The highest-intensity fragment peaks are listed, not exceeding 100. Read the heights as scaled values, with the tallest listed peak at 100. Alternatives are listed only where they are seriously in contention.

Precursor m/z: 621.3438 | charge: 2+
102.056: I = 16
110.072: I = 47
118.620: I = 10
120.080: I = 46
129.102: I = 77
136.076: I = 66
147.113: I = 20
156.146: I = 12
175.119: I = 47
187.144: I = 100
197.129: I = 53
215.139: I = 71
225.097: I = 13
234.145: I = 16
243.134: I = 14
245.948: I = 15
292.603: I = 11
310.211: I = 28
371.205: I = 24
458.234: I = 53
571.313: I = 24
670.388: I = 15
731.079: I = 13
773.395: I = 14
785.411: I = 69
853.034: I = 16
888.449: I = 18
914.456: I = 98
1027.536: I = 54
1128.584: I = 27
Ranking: {"ITLEDVISHSK": "secure"}
Modifications: none | Chemical formula: C54H92N14O19 | Precursor mass error: +5.4 ppm | Matched intensity: 75% | Protein: Ras GTPase-activating-like protein IQGAP2 (IQGAP2, Q13576)
Ions assigned: 147.113 y1, 234.145 y2, 371.205 y3, 458.234 y4, 571.313 y5, 670.388 y6, 785.411 y7, 914.456 y8, 1027.536 y9, 1128.584 y10, 215.139 b2, 129.102 y1-H2O, 197.129 b2-H2O, 310.211 b3-H2O, 187.144 a2, 225.097 internal SH, 243.134 internal LE, 102.056 Imm-E, 110.072 Imm-H

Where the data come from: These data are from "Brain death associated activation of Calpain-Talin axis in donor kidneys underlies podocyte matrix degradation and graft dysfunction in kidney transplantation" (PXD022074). The sample derives from Homo sapiens. The digest was prepared with trypsin. Note that the instrument was Q Exactive HF.